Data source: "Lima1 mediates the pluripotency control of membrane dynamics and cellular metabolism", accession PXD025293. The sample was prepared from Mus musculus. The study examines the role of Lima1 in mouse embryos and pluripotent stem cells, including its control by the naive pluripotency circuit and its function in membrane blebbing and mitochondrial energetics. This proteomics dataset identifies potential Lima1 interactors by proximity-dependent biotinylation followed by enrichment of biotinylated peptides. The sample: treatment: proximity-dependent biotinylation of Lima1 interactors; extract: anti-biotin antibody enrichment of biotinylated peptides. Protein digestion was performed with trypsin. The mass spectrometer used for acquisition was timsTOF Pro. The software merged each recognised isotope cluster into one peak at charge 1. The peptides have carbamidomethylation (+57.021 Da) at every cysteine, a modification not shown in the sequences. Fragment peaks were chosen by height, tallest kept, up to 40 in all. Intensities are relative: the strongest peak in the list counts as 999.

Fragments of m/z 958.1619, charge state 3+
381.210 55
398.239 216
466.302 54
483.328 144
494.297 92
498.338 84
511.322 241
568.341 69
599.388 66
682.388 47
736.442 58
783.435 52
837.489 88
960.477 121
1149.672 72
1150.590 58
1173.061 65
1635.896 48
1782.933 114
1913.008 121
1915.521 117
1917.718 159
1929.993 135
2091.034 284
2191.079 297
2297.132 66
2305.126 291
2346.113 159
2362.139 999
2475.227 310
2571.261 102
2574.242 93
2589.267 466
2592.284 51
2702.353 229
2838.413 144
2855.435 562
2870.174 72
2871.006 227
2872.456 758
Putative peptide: GLINLGNTCFM[+15.9949]NCIVQALTHTPLLR
Confidence in the match: 75%
Other contenders: GLINLGNTCFM[+15.9949]NCIVQALTHTPILR (20%)
Precursor neutral mass: 2871.464 Da
Peaks accounted for, taking the likeliest candidate: 381.210 is b4-NH3 | 398.239 is b4 | 483.328 is a5 | 494.297 is b5-NH3 | 498.338 is y4 | 511.322 is b5 | 568.341 is b6 | 599.388 is y5 | 682.388 is b7 | 736.442 is y6 | 783.435 is b8 | 837.489 is y7 | 1149.672 is y10 | 1173.061 is y20-NH3^2+ | 1635.896 is y14 | 1782.933 is y15 | 1929.993 is y16 | 2191.079 is y18 | 2305.126 is y19 | 2362.139 is y20 | 2475.227 is y21 | 2571.261 is y22-H2O | 2589.267 is y22 | 2702.353 is y23 | 2872.456 is precursor